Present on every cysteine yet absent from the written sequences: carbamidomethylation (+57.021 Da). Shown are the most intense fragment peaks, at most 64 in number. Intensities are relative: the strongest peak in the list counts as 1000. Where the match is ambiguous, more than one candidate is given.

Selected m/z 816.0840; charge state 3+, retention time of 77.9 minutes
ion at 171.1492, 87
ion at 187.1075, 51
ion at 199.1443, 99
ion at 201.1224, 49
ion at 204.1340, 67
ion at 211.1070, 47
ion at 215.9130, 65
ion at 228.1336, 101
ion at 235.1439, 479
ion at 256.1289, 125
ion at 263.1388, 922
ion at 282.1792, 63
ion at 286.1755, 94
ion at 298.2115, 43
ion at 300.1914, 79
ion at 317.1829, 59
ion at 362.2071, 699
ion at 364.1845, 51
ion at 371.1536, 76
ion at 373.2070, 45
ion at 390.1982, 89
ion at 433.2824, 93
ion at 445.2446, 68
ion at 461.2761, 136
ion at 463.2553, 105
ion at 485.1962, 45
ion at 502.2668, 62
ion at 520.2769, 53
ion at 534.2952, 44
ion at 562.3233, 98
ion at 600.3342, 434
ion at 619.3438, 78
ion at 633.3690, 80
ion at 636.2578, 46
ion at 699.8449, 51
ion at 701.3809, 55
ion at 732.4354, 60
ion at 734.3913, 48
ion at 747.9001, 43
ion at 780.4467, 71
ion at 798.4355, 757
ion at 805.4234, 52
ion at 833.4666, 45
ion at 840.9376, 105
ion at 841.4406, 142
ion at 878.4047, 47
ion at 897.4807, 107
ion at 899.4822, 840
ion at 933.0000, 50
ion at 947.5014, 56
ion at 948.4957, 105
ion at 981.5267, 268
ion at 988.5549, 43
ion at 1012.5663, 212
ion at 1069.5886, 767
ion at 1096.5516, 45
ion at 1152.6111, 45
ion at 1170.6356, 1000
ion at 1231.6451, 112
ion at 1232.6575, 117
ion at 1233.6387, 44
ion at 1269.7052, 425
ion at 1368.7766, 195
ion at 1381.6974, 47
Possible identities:
1. [+27.9949]-NIDNPAIADIYTEHAHQVVVAK (0.30)
Measured neutral mass: 2445.230 Da
Marked peaks:
* 201.1224 = y2-NH3
* 228.1336 = a2
* 256.1289 = b2
* 300.1914 = y3-NH3
* 371.1536 = b3
* 485.1962 = b4
* 636.2578 = b6-NH3
* 747.9001 = y13 2+
* 805.4234 = y14 2+
* 840.9376 = y15 2+
* 841.4406 = y15 2+ 13C
* 897.4807 = y16 2+
* 933.0000 = y17 2+
* 981.5267 = y18 2+
* 988.5549 = y9
* 1152.6111 = y21 2+
* 1381.6974 = y12

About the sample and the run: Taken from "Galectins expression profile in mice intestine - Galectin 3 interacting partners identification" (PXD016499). The biological source of the sample is Mus musculus. The peptides result from digestion with trypsin. The data were collected using HCD fragmentation.